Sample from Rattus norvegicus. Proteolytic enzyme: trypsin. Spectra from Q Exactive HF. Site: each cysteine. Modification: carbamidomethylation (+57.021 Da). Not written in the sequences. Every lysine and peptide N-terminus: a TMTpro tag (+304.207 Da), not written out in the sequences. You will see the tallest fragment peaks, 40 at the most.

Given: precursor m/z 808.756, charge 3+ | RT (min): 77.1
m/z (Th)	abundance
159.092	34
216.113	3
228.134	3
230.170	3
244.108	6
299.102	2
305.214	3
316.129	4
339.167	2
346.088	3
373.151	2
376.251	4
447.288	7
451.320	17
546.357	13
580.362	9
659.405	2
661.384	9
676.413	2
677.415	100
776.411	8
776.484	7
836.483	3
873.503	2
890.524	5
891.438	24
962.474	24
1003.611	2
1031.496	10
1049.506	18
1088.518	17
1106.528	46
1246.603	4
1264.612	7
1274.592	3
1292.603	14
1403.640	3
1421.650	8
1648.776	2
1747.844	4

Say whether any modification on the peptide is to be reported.
No reportable modification.

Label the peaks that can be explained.
677.415 (y3) | 1106.528 (b9) | 159.092 (imm(W)) | 891.438 (b6) | 962.474 (b7) | 1049.506 (b8) | 451.320 (y1) | 1088.518 (b9-H2O) | 1292.603 (b10) | 546.357 (b3) | 1031.496 (b8-H2O) | 580.362 (y2) | 661.384 (b4) | 1421.650 (b11) | 776.411 (b5) | 776.484 (y4) | 447.288 (b2) | 1264.612 (a10) | 244.108 (int GW) | 890.524 (y5) | 1747.844 (b14) | 376.251 (b1) | 316.129 (int WE) | 1274.592 (b10-H2O) | 228.134 (int LN) | 305.214 (cleaved tag) | 1403.640 (b11-H2O) | 216.113 (int GW-CO) | 346.088 (int DDD) | 373.151 (int GWE) | 873.503 (y5-NH3) | 1003.611 (y6) | 1648.776 (b13) | 659.405 (y3-H2O)

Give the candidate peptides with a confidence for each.
AAVDDDASGWELNVPEK (almost certain)

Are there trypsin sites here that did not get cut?
There are none.

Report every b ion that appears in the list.
b1, b2, b3, b4, b5, b6, b7, b8, b9, b10, b11, b13 and b14.

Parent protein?
N-alpha-acetyltransferase 35, NatC auxiliary subunit (Naa35, Q6DKG0), residues 5 to 21; number of other genes with the same peptide: 1.

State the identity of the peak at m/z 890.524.
The peak at m/z 890.524 is y5: the last 5 residues (NVPEK), charge 1+.